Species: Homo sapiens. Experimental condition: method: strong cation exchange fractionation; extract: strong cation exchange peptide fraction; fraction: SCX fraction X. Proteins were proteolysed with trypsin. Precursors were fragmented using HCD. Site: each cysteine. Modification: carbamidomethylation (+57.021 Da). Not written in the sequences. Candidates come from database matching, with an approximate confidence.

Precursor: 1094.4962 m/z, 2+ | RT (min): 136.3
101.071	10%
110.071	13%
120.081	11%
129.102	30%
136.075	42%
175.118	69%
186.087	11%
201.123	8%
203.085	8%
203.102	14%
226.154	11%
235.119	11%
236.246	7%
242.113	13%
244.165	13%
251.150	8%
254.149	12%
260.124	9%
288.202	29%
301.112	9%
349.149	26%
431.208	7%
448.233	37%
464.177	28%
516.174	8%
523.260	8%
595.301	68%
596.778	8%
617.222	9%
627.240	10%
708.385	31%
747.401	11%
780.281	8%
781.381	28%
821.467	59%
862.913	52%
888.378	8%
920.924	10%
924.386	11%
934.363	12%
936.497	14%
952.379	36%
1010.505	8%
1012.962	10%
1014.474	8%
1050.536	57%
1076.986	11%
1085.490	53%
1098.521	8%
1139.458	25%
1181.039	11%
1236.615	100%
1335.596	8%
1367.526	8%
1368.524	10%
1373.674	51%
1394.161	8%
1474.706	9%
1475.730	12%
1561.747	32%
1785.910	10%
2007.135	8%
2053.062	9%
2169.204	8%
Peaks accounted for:
1236.615: y9
175.118: y1
595.301: y4
821.467: y6
1050.536: y8
1085.490: parent-H2O^2
862.913: y13^2
1373.674: y10
136.075: Y immonium
448.233: y3
952.379: b8
1561.747: y12
708.385: y5
288.202: y2
464.177: b4
781.381: y12^2
349.149: b3
936.497: y7
110.071: H immonium
934.363: b8-H2O
120.081: F immonium
924.386: a8
186.087: GQ internal
1012.962: y16^2
627.240: b5
1368.524: b11 isotope
101.071: Q immonium
301.112: GQD internal
1367.526: b11
431.208: y3-NH3
Match: YGQDYSTHWNDLLFCLR (99%)
Modified residues: only the fixed ones
Error: -3.0 ppm
Matched intensity: 72%
From protein: Tumor necrosis factor receptor superfamily member 10B (TNFRSF10B, O14763)
Residues: 99-115
Protein's organism: Homo sapiens
Order taken from the database: G2-Q3, S6-T7